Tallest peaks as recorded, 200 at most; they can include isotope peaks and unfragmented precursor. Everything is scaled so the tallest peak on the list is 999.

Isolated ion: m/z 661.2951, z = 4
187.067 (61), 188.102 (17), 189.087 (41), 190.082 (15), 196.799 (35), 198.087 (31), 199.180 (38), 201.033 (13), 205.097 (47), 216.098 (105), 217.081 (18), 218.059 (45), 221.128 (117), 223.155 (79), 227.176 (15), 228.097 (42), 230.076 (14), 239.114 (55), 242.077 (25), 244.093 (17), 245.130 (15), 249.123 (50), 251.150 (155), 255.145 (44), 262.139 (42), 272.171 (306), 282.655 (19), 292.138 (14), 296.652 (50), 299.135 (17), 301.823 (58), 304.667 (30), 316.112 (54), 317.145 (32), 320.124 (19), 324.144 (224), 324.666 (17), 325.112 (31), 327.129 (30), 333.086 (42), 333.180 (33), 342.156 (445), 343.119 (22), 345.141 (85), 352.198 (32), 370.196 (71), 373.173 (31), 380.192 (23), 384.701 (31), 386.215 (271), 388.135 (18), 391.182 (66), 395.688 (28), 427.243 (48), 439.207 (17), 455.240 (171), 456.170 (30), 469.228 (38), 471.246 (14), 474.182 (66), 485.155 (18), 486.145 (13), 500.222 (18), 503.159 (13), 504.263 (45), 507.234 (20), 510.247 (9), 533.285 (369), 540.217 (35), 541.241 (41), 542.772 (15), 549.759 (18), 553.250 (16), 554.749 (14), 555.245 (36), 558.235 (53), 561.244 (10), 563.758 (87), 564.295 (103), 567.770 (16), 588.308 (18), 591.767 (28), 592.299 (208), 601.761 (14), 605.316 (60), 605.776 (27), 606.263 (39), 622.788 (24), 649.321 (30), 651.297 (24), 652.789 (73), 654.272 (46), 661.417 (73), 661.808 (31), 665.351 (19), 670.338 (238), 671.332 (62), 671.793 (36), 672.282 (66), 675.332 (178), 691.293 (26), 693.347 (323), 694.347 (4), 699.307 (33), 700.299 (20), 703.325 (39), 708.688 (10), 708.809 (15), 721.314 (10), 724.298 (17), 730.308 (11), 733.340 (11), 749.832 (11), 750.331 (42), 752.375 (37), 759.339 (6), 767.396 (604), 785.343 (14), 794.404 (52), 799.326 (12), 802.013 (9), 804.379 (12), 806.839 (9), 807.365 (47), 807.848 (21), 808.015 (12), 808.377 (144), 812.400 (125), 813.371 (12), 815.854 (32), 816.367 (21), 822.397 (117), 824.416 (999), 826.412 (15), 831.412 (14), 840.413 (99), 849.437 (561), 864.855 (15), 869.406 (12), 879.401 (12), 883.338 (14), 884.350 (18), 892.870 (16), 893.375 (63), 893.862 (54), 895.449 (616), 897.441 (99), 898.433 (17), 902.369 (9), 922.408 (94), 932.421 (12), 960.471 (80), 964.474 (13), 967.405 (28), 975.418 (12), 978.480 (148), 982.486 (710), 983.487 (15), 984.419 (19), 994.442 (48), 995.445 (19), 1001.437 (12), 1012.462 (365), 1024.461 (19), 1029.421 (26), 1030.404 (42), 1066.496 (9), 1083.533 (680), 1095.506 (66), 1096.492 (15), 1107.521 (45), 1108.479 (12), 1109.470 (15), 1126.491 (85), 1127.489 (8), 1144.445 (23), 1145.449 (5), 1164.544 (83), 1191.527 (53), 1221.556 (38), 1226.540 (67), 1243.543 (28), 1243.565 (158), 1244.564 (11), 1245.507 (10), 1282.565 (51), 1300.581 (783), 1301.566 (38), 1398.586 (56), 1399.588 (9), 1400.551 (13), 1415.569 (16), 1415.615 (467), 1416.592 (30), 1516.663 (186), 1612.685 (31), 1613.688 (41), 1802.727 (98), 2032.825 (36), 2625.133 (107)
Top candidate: GFHIHTFGDNTN(+0.98)GC(+57.02)TSAGPHFNPR (0.98)
Elemental formula: C114H160N36O36S
Precursor mass error: -0.1 ppm
Bond coverage: 21 of 23
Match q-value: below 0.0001
Source protein: Superoxide dismutase [Cu-Zn] (SMACR_05035, A0A8S9A5J0)
Location: 45-68
Taxon: Sordaria macrospora
Order not fixed by the main ion series: G1-F2, P23-R24
Peak assignments: {"188.102": "int. NT-CO", "189.087": "int. TS", "198.087": "int. NT-H2O", "205.097": "b2", "216.098": "int. NT", "217.081": "int. TN(+0.98)", "218.059": "int. GC(+57.02)", "221.128": "int. TF-CO", "223.155": "int. HI-CO", "230.076": "int. DN", "239.114": "int. HT", "249.123": "int. TF", "251.150": "int. HI", "255.145": "y2-NH3", "272.171": "y2", "292.138": "int. GPH", "296.652": "b5²⁺", "317.145": "int. TSAG", "320.124": "int. FGD", "324.144": "b3-H2O", "333.086": "int. N(+0.98)GC(+57.02)", "342.156": "b3", "352.198": "int. IHT", "386.215": "y3", "427.243": "a4", "439.207": "int. GPHF", "455.240": "b4", "533.285": "y4", "554.749": "b10-H2O²⁺", "555.245": "b10-NH3²⁺", "563.758": "b10²⁺", "592.299": "b5", "665.351": "a6", "670.338": "y5", "671.793": "b12²⁺", "675.332": "b6-H2O", "691.293": "b13-H2O²⁺", "693.347": "b6", "694.347": "b6 isotope", "699.307": "y13-H2O²⁺", "700.299": "b13²⁺", "749.832": "y14-H2O²⁺", "767.396": "y6", "806.839": "y15-H2O²⁺", "813.371": "y22³⁺", "815.854": "y15²⁺", "822.397": "b7-H2O", "824.416": "y7", "840.413": "b7", "864.855": "y16-NH3²⁺", "892.870": "y17-H2O²⁺", "893.375": "y17-NH3²⁺", "895.449": "y8", "897.441": "b8", "964.474": "y9-H2O", "975.418": "y18²⁺", "982.486": "y9", "983.487": "y9 isotope", "994.442": "b9-H2O", "995.445": "b9-H2O isotope", "1012.462": "b9", "1066.496": "y10-NH3", "1083.533": "y10", "1109.470": "b10-NH3", "1126.491": "b10", "1127.489": "b10 isotope", "1226.540": "y11-NH3", "1243.565": "y11", "1244.564": "y11 isotope", "1282.565": "y12-H2O", "1300.581": "y12", "1398.586": "y13-NH3", "1399.588": "y13-NH3 isotope", "1415.615": "y13", "1516.663": "y14", "1612.685": "y15-H2O", "1613.688": "y15-NH3", "1802.727": "y17"}

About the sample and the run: Source organism: Sordaria macrospora. Sample details: strain: R19027 (wild type); genotype: wild type; genome: PRJNA391581; material: mycelium; time: 7 days; medium: BMM liquid medium; method: trypsin digestion, pH 8. Cleavage enzyme: trypsin.